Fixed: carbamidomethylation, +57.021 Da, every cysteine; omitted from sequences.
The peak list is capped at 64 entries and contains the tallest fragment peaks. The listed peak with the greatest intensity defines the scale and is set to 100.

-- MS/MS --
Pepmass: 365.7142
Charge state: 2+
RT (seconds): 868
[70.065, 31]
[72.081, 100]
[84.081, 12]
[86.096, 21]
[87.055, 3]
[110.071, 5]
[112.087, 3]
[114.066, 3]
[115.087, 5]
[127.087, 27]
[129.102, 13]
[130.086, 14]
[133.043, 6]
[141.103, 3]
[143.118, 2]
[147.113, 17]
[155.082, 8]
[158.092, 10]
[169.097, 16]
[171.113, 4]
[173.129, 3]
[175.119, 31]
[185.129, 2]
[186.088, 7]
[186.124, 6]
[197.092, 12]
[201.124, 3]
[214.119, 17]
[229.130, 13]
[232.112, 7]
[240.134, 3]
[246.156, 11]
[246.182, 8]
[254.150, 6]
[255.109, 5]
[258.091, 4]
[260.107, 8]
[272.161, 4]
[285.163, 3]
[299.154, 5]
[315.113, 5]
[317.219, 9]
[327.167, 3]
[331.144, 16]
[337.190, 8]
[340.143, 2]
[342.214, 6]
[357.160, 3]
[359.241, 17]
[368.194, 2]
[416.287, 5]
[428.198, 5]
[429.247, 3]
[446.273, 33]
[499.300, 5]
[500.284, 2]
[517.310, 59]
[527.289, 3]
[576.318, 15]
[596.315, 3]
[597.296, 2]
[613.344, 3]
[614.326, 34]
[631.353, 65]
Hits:
- VNASLAR - 99%
PTMs: none
Elemental formula: C30H55N11O10
Mass error: +0.7 ppm
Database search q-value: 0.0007
Precursor neutral mass: 729.414 Da
Ions assigned: 72.081 [Imm-V]; 631.353 [y(6)]; 517.310 [y(5)]; 614.326 [y(6)-NH3]; 446.273 [y(4)]; 175.119 [y(1)]; 86.096 [Imm-L/I]; 359.241 [y(3)]; 214.119 [b(2)]; 229.130 [y(2)-NH3]; 197.092 [b(2)-NH3]; 246.156 [y(2)]; 158.092 [y(1)-NH3]; 186.088 [internal-NA]; 186.124 [a(2)]; 342.214 [y(3)-NH3]; 254.150 [internal-ASL-H2O]; 499.300 [y(5)-H2O]; 272.161 [internal-ASL]; 87.055 [Imm-N]; 429.247 [y(4)-NH3]; 613.344 [y(6)-H2O]; 112.087 [Imm-R-NH3]; 201.124 [internal-SL]; 173.129 [internal-SL-CO]; 185.129 [internal-LA]; 500.284 [y(5)-NH3]
Apparently also in the isolation window: GPCVAVK, charge 2, m/z 365.70; its peaks: 147.113 [y(1)]; 155.082 [b(2)]; 246.182 [y(2)]; 315.113 [b(3)]; 317.219 [y(3)]; 416.287 [y(4)]; 576.318 [y(5)]

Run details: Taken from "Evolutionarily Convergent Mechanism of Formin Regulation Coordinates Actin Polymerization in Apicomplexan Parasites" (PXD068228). The sample under study is from Toxoplasma gondii ME49. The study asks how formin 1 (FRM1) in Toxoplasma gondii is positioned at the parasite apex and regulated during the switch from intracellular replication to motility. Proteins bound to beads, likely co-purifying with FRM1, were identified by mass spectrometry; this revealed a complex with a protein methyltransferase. Sample conditions: strain: ME49; extract: in-gel tryptic digest. The proteins were cleaved with trypsin. Tandem mass spectra were obtained on Orbitrap Eclipse.